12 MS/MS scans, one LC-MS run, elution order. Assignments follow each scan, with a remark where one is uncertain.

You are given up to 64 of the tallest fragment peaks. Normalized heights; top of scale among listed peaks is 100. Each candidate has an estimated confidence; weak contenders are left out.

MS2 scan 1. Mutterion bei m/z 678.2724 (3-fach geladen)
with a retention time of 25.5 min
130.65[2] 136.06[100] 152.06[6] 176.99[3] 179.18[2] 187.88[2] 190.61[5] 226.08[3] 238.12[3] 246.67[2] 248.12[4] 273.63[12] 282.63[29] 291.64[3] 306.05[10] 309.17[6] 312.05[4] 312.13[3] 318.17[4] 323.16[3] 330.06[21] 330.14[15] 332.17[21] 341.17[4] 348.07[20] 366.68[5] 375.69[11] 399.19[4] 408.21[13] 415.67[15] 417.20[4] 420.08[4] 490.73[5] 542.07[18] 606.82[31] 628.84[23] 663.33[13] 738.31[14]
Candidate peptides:
1. RGGHSS[Phospho]VSTESESSSFHSS as its M+1 isotope 0.50
2. RGGHSSVS[Phospho]TESESSSFHSS as its M+1 isotope 0.20
3. RGGHS[Phospho]SVSTESESSSFHSS as its M+1 isotope 0.15
4. none of these 0.15
Fragment ions (top candidate): b5^2 (248.12), b6-98^2 (282.63), y3-18 (312.13), y3 (330.14), b7-98^2 (332.17), b8-98^2 (375.69), b4 (408.21), b8-18^2 (415.67), b10-98^2 (490.73), b7-98 (663.33), y7 (738.31)

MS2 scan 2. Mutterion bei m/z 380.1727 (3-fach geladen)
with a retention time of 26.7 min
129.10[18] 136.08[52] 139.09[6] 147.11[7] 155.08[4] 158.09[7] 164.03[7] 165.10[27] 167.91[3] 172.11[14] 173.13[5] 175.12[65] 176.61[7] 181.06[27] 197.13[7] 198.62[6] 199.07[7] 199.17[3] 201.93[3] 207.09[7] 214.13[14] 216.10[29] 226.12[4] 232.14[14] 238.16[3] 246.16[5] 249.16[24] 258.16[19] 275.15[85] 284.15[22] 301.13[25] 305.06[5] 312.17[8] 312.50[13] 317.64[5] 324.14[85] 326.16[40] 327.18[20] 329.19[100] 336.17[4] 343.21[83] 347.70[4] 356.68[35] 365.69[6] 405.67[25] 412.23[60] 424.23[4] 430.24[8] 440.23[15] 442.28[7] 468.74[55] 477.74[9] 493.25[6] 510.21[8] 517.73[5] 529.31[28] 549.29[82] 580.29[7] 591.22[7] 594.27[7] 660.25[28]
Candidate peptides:
1. SQLYHS[Phospho]PAR 0.99
Mods: phosphorylation on S6
Molecular formula: C46H72N15O17P
Precursor error: -0.5 ppm
Bond coverage: 7 of 8
Fragment ions: Y immonium (136.08), y1-17 (158.09), y3^2 (172.11), y1 (175.12), b2-17 (199.07), b2 (216.10), y2 (246.16), y5-98^2 (275.15), int. YH (301.13), int. HS[Phospho] (305.06), y5^2 (324.14), y3 (343.21), y6-98^2 (356.68), y6^2 (405.67), y4-98 (412.23), y4 (510.21), y8-17^2 (517.73), y5-98 (549.29)

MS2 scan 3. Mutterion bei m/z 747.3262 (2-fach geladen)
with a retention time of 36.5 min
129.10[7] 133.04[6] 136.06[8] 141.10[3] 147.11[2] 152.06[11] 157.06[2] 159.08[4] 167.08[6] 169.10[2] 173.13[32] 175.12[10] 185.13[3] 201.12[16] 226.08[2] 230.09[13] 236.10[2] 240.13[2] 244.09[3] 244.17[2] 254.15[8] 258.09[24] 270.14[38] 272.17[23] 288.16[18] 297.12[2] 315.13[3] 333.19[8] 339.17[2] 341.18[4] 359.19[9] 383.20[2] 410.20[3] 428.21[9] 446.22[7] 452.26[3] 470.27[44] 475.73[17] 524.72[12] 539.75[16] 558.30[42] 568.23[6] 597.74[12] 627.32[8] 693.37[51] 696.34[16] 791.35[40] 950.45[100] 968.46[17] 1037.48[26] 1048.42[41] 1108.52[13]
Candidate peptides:
1. SSLASPC[Carbamidomethyl]PGS[Phospho]PTPR 0.98
Mods: carbamidomethylation on C7 and phosphorylation on S10
Molecular formula: C58H97N18O24PS
Precursor error: -0.2 ppm
Bond coverage: 7 of 13
Fragment ions: C(cam) immonium (133.04), b2-18 (157.06), int. AS (159.08), int. SL-28 (173.13), y1 (175.12), int. LA (185.13), int. SL (201.12), int. PC[Carbamidomethyl]-28 (230.09), int. PC[Carbamidomethyl] (258.09), b3-18 (270.14), y2 (272.17), b3 (288.16), b4-18 (341.18), b4 (359.19), b5-18 (428.21), b5 (446.22), y4-18 (452.26), y4 (470.27), y9-98^2 (475.73), y9^2 (524.72), y10^2 (568.23), y7-98 (693.37), y7 (791.35), y9-98 (950.45), y10-98 (1037.48), y9 (1048.42), y11-98 (1108.52)

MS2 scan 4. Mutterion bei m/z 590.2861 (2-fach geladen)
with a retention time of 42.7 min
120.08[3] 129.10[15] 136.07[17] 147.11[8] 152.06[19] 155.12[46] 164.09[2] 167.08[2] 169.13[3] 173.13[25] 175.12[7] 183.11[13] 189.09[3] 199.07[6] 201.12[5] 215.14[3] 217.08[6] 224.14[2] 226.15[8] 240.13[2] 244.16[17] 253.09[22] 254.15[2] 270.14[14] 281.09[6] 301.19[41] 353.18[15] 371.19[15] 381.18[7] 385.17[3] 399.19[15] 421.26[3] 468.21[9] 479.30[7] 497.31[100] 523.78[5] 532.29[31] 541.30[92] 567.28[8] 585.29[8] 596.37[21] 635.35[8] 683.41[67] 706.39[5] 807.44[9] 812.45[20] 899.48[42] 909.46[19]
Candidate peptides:
1. S[Phospho]ISESVPVGPK 0.99
Mods: phosphorylation on S1
Molecular formula: C48H83N12O20P
Precursor error: -0.7 ppm
Bond coverage: 8 of 10
Fragment ions: y1-18 (129.10), y1 (147.11), int. IS-28 (173.13), b2-98 (183.11), int. SE-28 (189.09), int. SE-18 (199.07), int. IS (201.12), int. SE (217.08), y2-18 (226.15), y2 (244.16), a2 (253.09), int. PVG (254.15), b3-98 (270.14), b2 (281.09), y3 (301.19), b4-98 (399.19), y5 (497.31), precursor-98^2 (541.30), b6-98 (585.29), y6 (596.37), y7 (683.41), y8 (812.45), y9 (899.48)

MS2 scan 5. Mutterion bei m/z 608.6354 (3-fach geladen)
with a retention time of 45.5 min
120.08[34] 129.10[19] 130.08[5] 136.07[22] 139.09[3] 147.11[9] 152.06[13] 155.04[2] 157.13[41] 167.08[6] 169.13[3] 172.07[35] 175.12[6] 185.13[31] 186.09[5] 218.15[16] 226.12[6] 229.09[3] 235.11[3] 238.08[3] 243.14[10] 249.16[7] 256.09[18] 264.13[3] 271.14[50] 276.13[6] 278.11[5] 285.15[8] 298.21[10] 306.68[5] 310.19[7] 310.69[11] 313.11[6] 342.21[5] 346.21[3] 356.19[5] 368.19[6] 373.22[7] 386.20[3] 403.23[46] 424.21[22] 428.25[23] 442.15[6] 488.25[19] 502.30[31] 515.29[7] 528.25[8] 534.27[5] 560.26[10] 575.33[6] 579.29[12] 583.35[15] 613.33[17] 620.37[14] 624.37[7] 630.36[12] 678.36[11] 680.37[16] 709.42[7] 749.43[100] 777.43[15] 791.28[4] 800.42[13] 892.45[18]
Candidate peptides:
1. AIIYNNNEDFQVGQAK 0.99
Mods: none
Molecular formula: C80H122N22O27
Precursor error: -0.3 ppm
Bond coverage: 10 of 15
Fragment ions: F immonium (120.08), y1-18 (129.10), y1 (147.11), a2 (157.13), b2 (185.13), y2 (218.15), int. QVG (285.15), b3 (298.21), y3 (346.21), int. VGQA (356.19), y4-17 (386.20), y4 (403.23), y5 (502.30), y6-17 (613.33), y6 (630.36), y7 (777.43), y8 (892.45)

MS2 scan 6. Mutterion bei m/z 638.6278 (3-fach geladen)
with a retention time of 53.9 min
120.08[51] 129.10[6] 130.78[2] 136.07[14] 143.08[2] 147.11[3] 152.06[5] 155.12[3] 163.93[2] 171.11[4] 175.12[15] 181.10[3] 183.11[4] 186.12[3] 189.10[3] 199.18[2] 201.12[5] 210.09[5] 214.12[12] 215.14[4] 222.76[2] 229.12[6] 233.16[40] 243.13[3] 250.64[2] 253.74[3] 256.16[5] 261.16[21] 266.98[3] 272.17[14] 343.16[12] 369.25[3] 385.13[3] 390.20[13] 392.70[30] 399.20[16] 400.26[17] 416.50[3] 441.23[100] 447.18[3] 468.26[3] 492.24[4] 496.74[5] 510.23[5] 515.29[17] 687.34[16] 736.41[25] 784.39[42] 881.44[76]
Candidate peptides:
1. FLEVS[Phospho]FTEPPGDDKPR 0.80
2. FLEVSFT[Phospho]EPPGDDKPR 0.20
Fragment ions (top candidate): F immonium (120.08), y1 (175.12), int. EV-28 (201.12), int. EV (229.12), a2 (233.16), int. LE (243.13), b2 (261.16), y2 (272.17), int. PGDD (385.13), b3 (390.20), y7^2 (392.70), y3 (400.26), y8^2 (441.23), y9-18^2 (496.74), y4 (515.29), y6 (687.34), y7 (784.39), y8 (881.44)

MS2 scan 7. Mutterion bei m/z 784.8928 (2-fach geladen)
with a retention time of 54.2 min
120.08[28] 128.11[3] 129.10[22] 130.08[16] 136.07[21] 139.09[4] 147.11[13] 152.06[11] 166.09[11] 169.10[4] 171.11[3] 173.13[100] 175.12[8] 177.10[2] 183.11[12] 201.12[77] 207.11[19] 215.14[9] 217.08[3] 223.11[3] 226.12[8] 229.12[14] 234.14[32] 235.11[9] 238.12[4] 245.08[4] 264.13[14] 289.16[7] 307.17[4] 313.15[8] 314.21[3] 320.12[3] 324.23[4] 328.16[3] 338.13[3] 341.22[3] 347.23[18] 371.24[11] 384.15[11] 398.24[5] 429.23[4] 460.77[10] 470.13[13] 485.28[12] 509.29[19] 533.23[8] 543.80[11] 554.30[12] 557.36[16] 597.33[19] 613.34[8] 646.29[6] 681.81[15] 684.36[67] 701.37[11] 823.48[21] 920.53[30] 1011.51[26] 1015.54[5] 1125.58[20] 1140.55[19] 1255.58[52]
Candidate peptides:
1. SLLDENNVSSYLSK 0.99
Mods: none
Molecular formula: C67H109N17O26
Precursor error: -1.2 ppm
Bond coverage: 9 of 13
Fragment ions: y1-18 (129.10), y1 (147.11), a2 (173.13), b2-18 (183.11), b2 (201.12), int. DE-28 (217.08), int. LD (229.12), y2 (234.14), int. DE (245.08), b3 (314.21), int. SSY-18 (320.12), int. NNV (328.16), int. SSY (338.13), y3 (347.23), b4 (429.23), y5 (597.33), y6 (684.36), y9 (1011.51), y10 (1140.55), y11 (1255.58)

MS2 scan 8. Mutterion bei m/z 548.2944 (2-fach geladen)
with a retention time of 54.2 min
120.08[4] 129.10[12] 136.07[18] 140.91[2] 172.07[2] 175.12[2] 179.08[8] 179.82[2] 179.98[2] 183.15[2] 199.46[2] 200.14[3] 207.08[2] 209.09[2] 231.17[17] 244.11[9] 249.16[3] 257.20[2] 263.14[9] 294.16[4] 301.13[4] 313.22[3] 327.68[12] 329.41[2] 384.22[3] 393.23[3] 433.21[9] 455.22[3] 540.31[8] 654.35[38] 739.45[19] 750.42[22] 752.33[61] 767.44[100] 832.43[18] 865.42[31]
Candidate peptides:
1. KAIS[Phospho]SANLLV 0.60
2. KAISS[Phospho]ANLLV 0.35
Fragment ions (top candidate): b2 (200.14), y2 (231.17), b3 (313.22), b7-98^2 (327.68), b8-98^2 (384.22), b8^2 (433.21), b6-98 (540.31), b7-98 (654.35), b7 (752.33), b8-98 (767.44), b8 (865.42)

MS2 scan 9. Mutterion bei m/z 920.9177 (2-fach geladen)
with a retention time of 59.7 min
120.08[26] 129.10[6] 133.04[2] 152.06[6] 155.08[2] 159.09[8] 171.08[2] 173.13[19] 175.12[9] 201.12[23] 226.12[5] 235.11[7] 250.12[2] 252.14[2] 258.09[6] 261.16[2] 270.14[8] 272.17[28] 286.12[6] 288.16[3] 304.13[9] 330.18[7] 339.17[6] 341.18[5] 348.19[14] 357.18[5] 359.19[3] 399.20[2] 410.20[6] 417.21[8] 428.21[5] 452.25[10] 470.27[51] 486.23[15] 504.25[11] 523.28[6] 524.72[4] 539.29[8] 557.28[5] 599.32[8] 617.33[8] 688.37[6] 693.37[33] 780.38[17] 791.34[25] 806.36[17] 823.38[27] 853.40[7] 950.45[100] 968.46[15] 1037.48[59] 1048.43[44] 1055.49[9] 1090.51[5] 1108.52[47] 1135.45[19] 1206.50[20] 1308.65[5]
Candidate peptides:
1. SLFSSLASPC[Carbamidomethyl]PGS[Phospho]PTPR 0.98
Mods: carbamidomethylation on C10 and phosphorylation on S13
Molecular formula: C76H122N21O28PS
Precursor error: -1.0 ppm
Bond coverage: 9 of 16
Fragment ions: F immonium (120.08), C(cam) immonium (133.04), int. PG (155.08), a2 (173.13), y1 (175.12), b2 (201.12), int. FS (235.11), int. PC[Carbamidomethyl] (258.09), int. LF (261.16), int. SSL-18 (270.14), y2 (272.17), int. SSL (288.16), b3-18 (330.18), b3 (348.19), int. SSLA (359.19), b4-18 (417.21), y4 (470.27), b5-18 (504.25), y9^2 (524.72), y5-98 (539.29), b6-18 (617.33), b7-18 (688.37), y7-98 (693.37), y7 (791.34), y8-98 (853.40), y9-98 (950.45), y10-98 (1037.48), y9 (1048.43), y11-98 (1108.52), y10 (1135.45), y11 (1206.50), y13-98 (1308.65)

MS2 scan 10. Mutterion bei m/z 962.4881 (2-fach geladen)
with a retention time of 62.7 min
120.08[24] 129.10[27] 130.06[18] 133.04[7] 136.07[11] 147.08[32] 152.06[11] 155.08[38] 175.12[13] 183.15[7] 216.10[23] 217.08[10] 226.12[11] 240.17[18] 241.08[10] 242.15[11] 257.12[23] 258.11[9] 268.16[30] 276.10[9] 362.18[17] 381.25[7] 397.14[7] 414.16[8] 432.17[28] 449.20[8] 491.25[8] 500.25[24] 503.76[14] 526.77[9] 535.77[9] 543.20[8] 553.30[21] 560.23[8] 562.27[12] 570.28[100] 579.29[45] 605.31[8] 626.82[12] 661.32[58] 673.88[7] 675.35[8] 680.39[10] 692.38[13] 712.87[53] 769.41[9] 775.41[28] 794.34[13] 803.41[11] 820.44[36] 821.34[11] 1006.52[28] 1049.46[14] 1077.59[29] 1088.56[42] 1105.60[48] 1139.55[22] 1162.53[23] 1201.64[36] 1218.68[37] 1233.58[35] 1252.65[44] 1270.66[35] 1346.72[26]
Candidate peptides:
1. [Carbamyl]-RHEILQWVLQTDSQQ 0.80
2. none of these 0.20
Fragment ions: y1 (147.08), y2-18 (257.12), y2-17 (258.11), int. QTDS (432.17), b3-17 (449.20), b7^2 (503.76), b8^2 (553.30), y5-18 (560.23), b4-17 (562.27), b4 (579.29), b10^2 (673.88), b5-17 (675.35), b5 (692.38), b6-17 (803.41), b6 (820.44), b7 (1006.52), a8 (1077.59), b8-17 (1088.56), b8 (1105.60), b9-17 (1201.64), b9 (1218.68), b10 (1346.72)

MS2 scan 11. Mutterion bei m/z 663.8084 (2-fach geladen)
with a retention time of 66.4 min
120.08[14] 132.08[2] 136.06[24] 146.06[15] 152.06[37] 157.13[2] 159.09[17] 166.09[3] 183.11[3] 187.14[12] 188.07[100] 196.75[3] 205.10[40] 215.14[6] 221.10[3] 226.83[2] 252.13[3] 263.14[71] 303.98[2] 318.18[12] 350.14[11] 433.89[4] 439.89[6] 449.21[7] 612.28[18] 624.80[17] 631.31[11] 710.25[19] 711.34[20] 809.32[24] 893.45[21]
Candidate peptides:
1. VYT[Phospho]HEVVTLW 0.99
Mods: phosphorylation on T3
Molecular formula: C60H88N13O19P
Precursor error: -2.6 ppm
Bond coverage: 5 of 9
Fragment ions: W immonium (159.09), int. TL-28 (187.14), y1 (205.10), int. TL (215.14), b2 (263.14), y2 (318.18), b5-98 (612.28), b5 (710.25), b6-98 (711.34), b6 (809.32)

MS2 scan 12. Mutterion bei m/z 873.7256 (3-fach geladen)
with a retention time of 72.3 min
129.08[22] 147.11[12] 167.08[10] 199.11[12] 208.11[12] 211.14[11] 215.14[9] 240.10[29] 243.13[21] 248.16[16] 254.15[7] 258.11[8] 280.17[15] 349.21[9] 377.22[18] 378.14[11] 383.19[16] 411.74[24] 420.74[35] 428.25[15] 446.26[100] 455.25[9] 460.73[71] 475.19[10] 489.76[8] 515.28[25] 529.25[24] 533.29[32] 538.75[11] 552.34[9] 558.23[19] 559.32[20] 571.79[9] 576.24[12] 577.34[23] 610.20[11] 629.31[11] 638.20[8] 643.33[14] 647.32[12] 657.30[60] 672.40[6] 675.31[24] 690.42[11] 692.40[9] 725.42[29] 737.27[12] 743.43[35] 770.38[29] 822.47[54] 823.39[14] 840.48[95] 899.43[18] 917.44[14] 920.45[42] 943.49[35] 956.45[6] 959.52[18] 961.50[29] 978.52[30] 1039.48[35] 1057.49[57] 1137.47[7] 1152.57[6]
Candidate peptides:
1. TPS[Phospho]PLVLEGTIEQS[Phospho]SPPLS[Phospho]PTTK 0.35
2. TPS[Phospho]PLVLEGTIEQSS[Phospho]PPLS[Phospho]PTTK 0.30
3. TPS[Phospho]PLVLEGTIEQS[Phospho]S[Phospho]PPLSPTTK 0.10
4. T[Phospho]PS[Phospho]PLVLEGTIEQSSPPLS[Phospho]PTTK 0.10
5. none of these 0.15
Fragment ions (top candidate): y1 (147.11), b2 (199.11), int. PL (211.14), int. TI (215.14), int. EQ-18 (240.10), int. LE (243.13), y2 (248.16), int. EQ (258.11), y3 (349.21), int. S[Phospho]PL (378.14), y8-98^2 (411.74), y4-18 (428.25), y4 (446.26), y9-98^2 (455.25), y8^2 (460.73), int. PS[Phospho]PL (475.19), y5-98 (515.28), y10-98^2 (538.75), int. PLVLE (552.34), b5-18 (558.23), b5 (576.24), b6-98 (577.34), a6 (647.32), b6-18 (657.30), b6 (675.31), b7-98 (690.42), y7-98 (725.42), b7-18 (770.38), y8-98 (822.47), y7 (823.39), b8-18 (899.43), b8 (917.44), y8 (920.45), b9-18 (956.45), b10-18 (1057.49)

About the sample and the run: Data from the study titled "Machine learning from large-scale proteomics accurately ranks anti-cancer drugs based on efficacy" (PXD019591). Sample origin: Homo sapiens. Sample details: material: cancer cell line. Enzyme: trypsin. MS/MS acquired on Q Exactive Plus.